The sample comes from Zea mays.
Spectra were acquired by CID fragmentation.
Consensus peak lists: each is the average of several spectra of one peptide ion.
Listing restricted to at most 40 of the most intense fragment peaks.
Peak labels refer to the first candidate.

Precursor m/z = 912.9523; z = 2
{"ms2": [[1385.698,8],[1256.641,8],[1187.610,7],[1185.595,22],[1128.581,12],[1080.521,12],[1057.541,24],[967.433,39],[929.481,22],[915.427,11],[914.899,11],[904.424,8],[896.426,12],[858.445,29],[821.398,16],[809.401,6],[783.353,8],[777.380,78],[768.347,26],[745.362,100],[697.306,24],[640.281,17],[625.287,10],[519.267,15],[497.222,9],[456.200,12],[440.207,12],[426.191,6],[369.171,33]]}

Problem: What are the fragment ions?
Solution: 519.267 y_5+ | 745.362 y_7+ +PE | 858.445 y_8+ +L | 929.481 y_9+ +A | 1057.541 y_10+ +Q | 1128.581 y_11+ +A | 1185.595 y_12+ +G | 1256.641 y_13+ +A | 1385.698 y_14+ +E | 777.380 y_16++ +PA | 369.171 b_4+ | 440.207 b_5+ +A | 640.281 b_7+ +EA | 697.306 b_8+ +G | 768.347 b_9+ +A | 967.433 b_11+ +QA | 1080.521 b_12+ +L | 904.424 precursor-NH3++ | 426.191 internal-PAEAG | 497.222 internal-PAEAGA

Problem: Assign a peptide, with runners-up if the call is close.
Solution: [+42.0106]-AASPAEAGAQALPEATEAK (confident, 99%)

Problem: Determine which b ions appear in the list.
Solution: b4, b5, b7, b8, b9, b11 and b12.

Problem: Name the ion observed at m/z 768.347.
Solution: m/z: 768.347 | Ion: b_9+ | Description: the first 9 residues (AASPAEAGA), charge 1+